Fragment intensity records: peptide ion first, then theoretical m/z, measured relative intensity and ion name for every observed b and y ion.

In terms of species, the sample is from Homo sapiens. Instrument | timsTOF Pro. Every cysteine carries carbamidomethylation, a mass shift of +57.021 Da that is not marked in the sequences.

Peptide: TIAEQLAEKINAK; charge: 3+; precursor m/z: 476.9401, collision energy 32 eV
215.14	59	b2
332.19	100	y3
445.28	61	y4
702.41	32	y6
773.45	36	y7
886.54	64	y8

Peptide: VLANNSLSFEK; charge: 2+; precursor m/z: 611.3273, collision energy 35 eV
213.16	100	b2
510.26	42	y4
512.28	8	b5
623.34	67	y5
710.37	64	y6
824.41	33	y7
938.46	43	y8
1009.49	84	y9
1075.54	43	b10
1122.58	35	y10

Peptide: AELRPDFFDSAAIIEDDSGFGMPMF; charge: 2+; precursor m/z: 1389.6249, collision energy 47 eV
394.18	53	y3
470.27	99	b4
525.22	73	y4
682.35	26	b6
786.33	100	y7
1091.52	45	b9
1345.54	44	y12

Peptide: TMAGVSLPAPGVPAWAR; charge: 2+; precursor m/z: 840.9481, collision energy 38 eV
233.10	44	b2
304.13	34	b3
361.15	39	b4
460.22	61	b5
547.25	29	b6
600.33	58	y5
660.34	60	b7
757.39	19	b8
828.43	32	b9
853.47	91	y8
924.51	50	y9
1021.56	100	y10
1134.64	18	y11
1221.67	52	y12
1320.74	16	y13